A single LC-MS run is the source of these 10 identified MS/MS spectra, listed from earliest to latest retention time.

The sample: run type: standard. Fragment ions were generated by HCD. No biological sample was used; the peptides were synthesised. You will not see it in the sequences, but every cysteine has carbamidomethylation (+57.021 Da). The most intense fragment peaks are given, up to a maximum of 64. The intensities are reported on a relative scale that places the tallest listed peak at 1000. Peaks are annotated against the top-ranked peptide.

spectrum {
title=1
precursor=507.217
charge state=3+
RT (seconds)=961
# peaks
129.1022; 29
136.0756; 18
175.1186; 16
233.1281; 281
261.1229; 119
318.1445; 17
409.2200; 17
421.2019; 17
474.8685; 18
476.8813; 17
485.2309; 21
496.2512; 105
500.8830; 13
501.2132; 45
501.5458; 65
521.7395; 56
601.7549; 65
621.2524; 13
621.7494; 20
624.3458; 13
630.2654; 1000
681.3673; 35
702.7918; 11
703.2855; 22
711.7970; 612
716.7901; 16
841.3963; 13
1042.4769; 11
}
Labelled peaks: 175.1186 y1+, 409.2200 y3+, 496.2512 y4+, 624.3458 y5+, 681.3673 y6+, 841.3963 y7+, 421.2019 y7++, 1042.4769 y9+, 521.7395 y9++, 601.7549 y10++, 630.2654 y11++, 711.7970 y12++, 474.8685 y12+++, 261.1229 b2+, 318.1445 b3+, 621.7494 y11-NH3++, 702.7918 y12-H2O++, 703.2855 y12-NH3++, 233.1281 a2+, 501.2132 precursor-H2O+++, 501.5458 precursor-NH3+++, 136.0756 imm. Y
Peptide call: PYGCSNCGKSFSR
Confidence in the match: near certain, 99%
Other candidates: -
Formula: C62H94N20O21S2; Order taken from the database: S5-N6, F11-S12

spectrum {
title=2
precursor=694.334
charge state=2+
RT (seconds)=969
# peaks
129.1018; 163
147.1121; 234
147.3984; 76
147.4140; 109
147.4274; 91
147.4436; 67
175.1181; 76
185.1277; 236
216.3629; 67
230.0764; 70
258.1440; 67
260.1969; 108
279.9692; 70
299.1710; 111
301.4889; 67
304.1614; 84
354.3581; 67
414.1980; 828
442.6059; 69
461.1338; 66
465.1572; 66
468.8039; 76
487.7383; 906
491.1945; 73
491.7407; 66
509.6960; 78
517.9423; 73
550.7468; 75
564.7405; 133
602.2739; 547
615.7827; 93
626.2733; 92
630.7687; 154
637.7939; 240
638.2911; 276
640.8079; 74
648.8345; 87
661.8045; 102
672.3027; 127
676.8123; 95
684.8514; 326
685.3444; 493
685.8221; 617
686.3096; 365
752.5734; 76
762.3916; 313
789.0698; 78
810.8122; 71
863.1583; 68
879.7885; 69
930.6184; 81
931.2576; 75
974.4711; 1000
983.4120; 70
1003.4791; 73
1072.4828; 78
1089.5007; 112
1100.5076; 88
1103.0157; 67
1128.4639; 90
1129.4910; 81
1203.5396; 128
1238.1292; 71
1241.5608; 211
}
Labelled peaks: 147.1121 y1+, 260.1969 y2+, 762.3916 y6+, 974.4711 y8+, 487.7383 y8++, 1089.5007 y9+, 1203.5396 y10+, 602.2739 y10++, 637.7939 y11++, 185.1277 b2+, 299.1710 b3+, 414.1980 b4+, 626.2733 b6+, 1128.4639 b10+, 564.7405 b10++, 1241.5608 b11+, 129.1018 y1-H2O+, 1072.4828 y9-NH3+, 685.8221 precursor-NH3++, 230.0764 int ND, 638.2911 y11++ M+1
Peptide call: IANDPDGRECIK
Confidence in the match: near certain, 99%
Other candidates: -
Formula: C56H94N18O21S; Order taken from the database: P5-D6, G7-C10

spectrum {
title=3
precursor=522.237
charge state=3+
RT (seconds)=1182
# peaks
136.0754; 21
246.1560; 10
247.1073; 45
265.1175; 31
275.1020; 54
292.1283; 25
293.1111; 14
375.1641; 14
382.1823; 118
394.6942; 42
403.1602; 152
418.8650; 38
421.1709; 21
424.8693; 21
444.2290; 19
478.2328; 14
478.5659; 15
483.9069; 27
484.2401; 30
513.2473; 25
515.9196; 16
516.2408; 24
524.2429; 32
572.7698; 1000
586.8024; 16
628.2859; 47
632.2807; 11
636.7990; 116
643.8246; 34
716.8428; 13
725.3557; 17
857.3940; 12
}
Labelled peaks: 246.1560 y2+, 632.2807 y5+, 394.6942 y6++, 444.2290 y7++, 524.2429 y8++, 572.7698 y9++, 382.1823 y9+++, 636.7990 y10++, 424.8693 y10+++, 293.1111 b2+, 421.1709 b3+, 628.2859 y10-NH3++, 275.1020 b2-H2O+, 403.1602 b3-H2O+, 265.1175 a2+, 292.1283 int YQ, 136.0754 imm. Y
Peptide call: EYQPCVRPCEAR
Confidence in the match: near certain, 99%
Other candidates: -
Formula: C64H101N21O21S2; Order taken from the database: E1-Y2, P8-E10, A11-R12

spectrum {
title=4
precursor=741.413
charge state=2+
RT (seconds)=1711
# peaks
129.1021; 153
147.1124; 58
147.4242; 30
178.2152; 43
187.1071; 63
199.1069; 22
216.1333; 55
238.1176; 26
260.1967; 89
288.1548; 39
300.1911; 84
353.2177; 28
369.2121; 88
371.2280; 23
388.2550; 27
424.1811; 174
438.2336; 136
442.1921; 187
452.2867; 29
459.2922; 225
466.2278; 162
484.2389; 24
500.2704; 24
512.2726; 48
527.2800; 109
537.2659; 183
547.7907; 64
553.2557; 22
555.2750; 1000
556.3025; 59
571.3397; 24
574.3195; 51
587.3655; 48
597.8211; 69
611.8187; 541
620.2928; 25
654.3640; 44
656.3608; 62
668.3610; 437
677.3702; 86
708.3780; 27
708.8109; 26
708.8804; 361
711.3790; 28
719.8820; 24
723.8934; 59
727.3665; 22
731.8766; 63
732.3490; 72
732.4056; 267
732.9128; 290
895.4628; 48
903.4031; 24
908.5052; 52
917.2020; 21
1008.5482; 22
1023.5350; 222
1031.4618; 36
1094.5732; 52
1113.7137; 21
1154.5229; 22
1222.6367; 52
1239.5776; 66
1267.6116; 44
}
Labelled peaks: 147.1124 y1+, 260.1967 y2+, 388.2550 y3+, 459.2922 y4+, 574.3195 y5+, 711.3790 y6+, 895.4628 y8+, 1008.5482 y9+, 656.3608 y11++, 587.3655 b5+, 908.5052 b8+, 1023.5350 b9+, 512.2726 b9++, 1094.5732 b10+, 547.7907 b10++, 1222.6367 b11+, 611.8187 b11++, 668.3610 b12++, 129.1021 y1-H2O+, 371.2280 y3-NH3+, 732.4056 precursor-H2O++, 732.9128 precursor-H2O++ M+1
Peptide call: AVFRLPSHDAQLK
Confidence in the match: near certain, 99%
Other candidates: -
Formula: C67H108N20O18; Order taken from the database: A1-V2, F3-R4, P6-S7

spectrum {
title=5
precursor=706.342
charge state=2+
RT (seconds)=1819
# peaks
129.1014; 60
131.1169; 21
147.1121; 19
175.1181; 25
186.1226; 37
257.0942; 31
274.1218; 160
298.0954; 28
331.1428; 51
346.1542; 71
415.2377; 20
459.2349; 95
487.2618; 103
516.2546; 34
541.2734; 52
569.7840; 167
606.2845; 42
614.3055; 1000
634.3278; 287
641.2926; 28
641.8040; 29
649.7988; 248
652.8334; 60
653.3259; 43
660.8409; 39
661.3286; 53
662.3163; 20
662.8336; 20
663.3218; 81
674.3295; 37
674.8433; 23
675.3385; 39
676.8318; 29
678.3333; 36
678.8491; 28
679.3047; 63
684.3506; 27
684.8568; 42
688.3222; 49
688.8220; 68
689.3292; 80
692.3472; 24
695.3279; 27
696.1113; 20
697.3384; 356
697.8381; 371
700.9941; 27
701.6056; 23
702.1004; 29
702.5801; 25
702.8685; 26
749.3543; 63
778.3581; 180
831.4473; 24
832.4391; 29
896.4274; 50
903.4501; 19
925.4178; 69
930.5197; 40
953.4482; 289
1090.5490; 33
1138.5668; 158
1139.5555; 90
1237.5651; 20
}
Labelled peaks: 175.1181 y1+, 487.2618 y5+, 634.3278 y6+, 749.3543 y7+, 896.4274 y8+, 953.4482 y9+, 541.2734 y10++, 1138.5668 y11+, 569.7840 y11++, 649.7988 y12++, 274.1218 b2+, 331.1428 b3+, 459.2349 b4+, 516.2546 b5+, 663.3218 b6+, 778.3581 b7+, 925.4178 b8+, 1237.5651 b12+, 641.2926 y12-NH3++, 697.3384 precursor-H2O++, 697.8381 precursor-NH3++, 186.1226 int GK, 346.1542 int CGK
Peptide call: ICGKGFDFPGSAR
Confidence in the match: near certain, 99%
Other candidates: -
Formula: C62H94N18O18S; Order taken from the database: P9-A12

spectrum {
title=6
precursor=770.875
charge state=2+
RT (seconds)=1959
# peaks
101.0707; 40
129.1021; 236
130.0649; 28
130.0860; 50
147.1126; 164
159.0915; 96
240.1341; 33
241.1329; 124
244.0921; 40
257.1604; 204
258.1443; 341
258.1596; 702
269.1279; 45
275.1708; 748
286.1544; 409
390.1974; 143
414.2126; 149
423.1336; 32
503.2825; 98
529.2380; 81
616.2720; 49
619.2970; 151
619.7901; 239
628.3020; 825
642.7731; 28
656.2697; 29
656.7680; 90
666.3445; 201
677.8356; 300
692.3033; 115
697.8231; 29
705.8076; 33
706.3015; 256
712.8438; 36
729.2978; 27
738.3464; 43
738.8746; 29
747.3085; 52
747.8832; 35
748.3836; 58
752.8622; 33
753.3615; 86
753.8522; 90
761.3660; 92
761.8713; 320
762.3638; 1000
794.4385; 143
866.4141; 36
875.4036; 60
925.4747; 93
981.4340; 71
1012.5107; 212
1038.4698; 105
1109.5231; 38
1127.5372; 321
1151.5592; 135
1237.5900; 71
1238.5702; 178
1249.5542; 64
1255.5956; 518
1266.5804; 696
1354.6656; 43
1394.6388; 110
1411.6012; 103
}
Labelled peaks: 147.1126 y1+, 275.1708 y2+, 390.1974 y3+, 503.2825 y4+, 666.3445 y5+, 794.4385 y6+, 925.4747 y7+, 1012.5107 y8+, 1127.5372 y9+, 1255.5956 y10+, 628.3020 y10++, 1354.6656 y11+, 677.8356 y11++, 286.1544 b2+, 414.2126 b3+, 529.2380 b4+, 616.2720 b5+, 747.3085 b6+, 875.4036 b7+, 1038.4698 b8+, 1151.5592 b9+, 1266.5804 b10+, 1394.6388 b11+, 697.8231 b11++, 129.1021 y1-H2O+, 130.0860 y1-NH3+, 257.1604 y2-H2O+, 258.1443 y2-NH3+, 1109.5231 y9-H2O+, 1237.5900 y10-H2O+, 1238.5702 y10-NH3+, 619.2970 y10-H2O++, 619.7901 y10-NH3++, 729.2978 b6-H2O+, 1249.5542 b10-NH3+, 258.1596 a2+, 761.8713 precursor-H2O++, 762.3638 precursor-NH3++, 244.0921 int QD, 101.0707 imm. Q, 159.0915 imm. W
Peptide call: WVQDSMKYLDQK
Confidence in the match: near certain, 99%
Other candidates: -
Formula: C69H105N17O21S; Order taken from the database: none

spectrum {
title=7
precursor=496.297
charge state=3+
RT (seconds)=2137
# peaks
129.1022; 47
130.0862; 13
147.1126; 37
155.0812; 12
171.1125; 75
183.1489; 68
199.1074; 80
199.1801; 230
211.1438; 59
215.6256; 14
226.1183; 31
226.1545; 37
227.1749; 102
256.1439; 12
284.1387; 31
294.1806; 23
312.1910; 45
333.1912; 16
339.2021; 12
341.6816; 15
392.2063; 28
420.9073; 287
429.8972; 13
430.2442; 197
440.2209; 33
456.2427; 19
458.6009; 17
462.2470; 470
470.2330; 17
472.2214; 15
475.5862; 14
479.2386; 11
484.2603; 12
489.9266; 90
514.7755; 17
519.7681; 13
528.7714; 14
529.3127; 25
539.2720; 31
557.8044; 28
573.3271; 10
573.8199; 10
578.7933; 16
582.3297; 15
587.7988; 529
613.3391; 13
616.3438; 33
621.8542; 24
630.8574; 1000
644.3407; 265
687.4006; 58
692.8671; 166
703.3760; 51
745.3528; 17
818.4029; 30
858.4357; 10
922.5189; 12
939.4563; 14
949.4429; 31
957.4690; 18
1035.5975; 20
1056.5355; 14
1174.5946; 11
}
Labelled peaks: 147.1126 y1+, 294.1806 y2+, 922.5189 y7+, 1035.5975 y8+, 582.3297 y9++, 630.8574 y10++, 420.9073 y10+++, 687.4006 y11++, 458.6009 y11+++, 227.1749 b2+, 129.1022 y1-H2O+, 130.0862 y1-NH3+, 440.2209 y3-NH3+, 573.3271 y9-H2O++, 573.8199 y9-NH3++, 621.8542 y10-H2O++, 199.1801 a2+, 339.2021 int LPQ
Peptide call: ILPQIKSLHYFK
Confidence in the match: near certain, 99%
Other candidates: -
Formula: C73H115N17O16; Order taken from the database: K6-Y10
Looks chimeric with: TPLPKMDSSVPWK [z=3] - 199.1074 b2+, 312.1910 b3+, 333.1912 y2+, 430.2442 y3+, 529.3127 y4+, 616.3438 y5+, 703.3760 y6+, 818.4029 y7+, 949.4429 y8+, 957.4690 b9+, 1056.5355 b10+, 1174.5946 y10+

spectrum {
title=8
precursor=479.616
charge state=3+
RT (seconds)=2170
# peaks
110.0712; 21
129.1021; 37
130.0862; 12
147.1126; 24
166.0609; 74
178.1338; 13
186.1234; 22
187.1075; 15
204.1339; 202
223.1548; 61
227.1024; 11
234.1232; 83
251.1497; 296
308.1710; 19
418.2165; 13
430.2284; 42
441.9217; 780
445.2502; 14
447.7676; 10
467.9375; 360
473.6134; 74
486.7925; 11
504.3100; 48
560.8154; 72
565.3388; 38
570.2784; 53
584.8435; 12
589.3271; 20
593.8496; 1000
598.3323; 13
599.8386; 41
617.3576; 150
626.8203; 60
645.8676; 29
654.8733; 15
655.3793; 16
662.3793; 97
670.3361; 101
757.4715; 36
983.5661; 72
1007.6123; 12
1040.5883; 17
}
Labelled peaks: 147.1126 y1+, 204.1339 y2+, 430.2284 y4+, 565.3388 y10++, 593.8496 y11++, 662.3793 y12++, 441.9217 y12+++, 251.1497 b2+, 308.1710 b3+, 1007.6123 b9+, 504.3100 b9++, 617.3576 b11++, 645.8676 b12++, 129.1021 y1-H2O+, 130.0862 y1-NH3+, 186.1234 y2-H2O+, 187.1075 y2-NH3+, 584.8435 y11-H2O++, 223.1548 a2+, 473.6134 precursor-H2O+++, 227.1024 int PE, 110.0712 imm. H
Peptide call: LHGGILRIFPEGK
Confidence in the match: near certain, 99%
Other candidates: -
Formula: C67H109N19O16; Order taken from the database: G4-F9, P10-E11

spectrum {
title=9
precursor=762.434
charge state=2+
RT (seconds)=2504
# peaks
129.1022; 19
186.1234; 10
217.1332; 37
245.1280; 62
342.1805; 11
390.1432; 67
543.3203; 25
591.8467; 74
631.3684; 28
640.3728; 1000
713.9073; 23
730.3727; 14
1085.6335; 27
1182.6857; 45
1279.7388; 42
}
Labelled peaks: 1085.6335 y9+, 543.3203 y9++, 1182.6857 y10+, 591.8467 y10++, 1279.7388 y11+, 640.3728 y11++, 713.9073 y12++, 245.1280 b2+, 342.1805 b3+, 129.1022 y1-H2O+, 631.3684 y11-H2O++, 217.1332 a2+
Peptide call: PFPPPNIPIKFEK
Confidence in the match: very likely, 90%
Other candidates: -
Formula: C76H114N16O17; Order taken from the database: P5-K13

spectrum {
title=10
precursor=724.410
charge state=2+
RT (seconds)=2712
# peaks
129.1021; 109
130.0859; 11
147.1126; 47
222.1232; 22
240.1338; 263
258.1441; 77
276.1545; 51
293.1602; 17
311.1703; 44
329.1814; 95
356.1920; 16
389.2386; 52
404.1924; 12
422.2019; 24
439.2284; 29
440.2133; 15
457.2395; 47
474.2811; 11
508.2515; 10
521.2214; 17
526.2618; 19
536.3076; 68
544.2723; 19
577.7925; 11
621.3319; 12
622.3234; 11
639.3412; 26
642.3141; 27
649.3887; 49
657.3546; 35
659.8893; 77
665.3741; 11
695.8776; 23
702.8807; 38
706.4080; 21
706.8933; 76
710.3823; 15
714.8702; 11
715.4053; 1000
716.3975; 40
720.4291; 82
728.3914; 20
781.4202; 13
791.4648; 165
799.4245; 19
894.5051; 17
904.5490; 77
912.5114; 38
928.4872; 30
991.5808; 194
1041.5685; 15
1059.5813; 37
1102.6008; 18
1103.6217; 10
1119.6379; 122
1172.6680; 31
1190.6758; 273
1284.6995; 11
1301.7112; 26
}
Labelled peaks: 147.1126 y1+, 276.1545 y2+, 389.2386 y3+, 536.3076 y4+, 649.3887 y5+, 720.4291 y6+, 791.4648 y7+, 904.5490 y8+, 991.5808 y9+, 1119.6379 y10+, 1190.6758 y11+, 659.8893 y12++, 258.1441 b2+, 329.1814 b3+, 457.2395 b4+, 544.2723 b5+, 657.3546 b6+, 728.3914 b7+, 799.4245 b8+, 912.5114 b9+, 1059.5813 b10+, 1172.6680 b11+, 1301.7112 b12+, 129.1021 y1-H2O+, 130.0859 y1-NH3+, 240.1338 b2-H2O+, 311.1703 b3-H2O+, 439.2284 b4-H2O+, 440.2133 b4-NH3+, 526.2618 b5-H2O+, 639.3412 b6-H2O+, 710.3823 b7-H2O+, 781.4202 b8-H2O+, 894.5051 b9-H2O+, 1041.5685 b10-H2O+, 715.4053 precursor-H2O++
Peptide call: EKAQSLAALFLEK
Confidence in the match: near certain, 99%
Other candidates: -
Formula: C66H110N16O20; Order taken from the database: none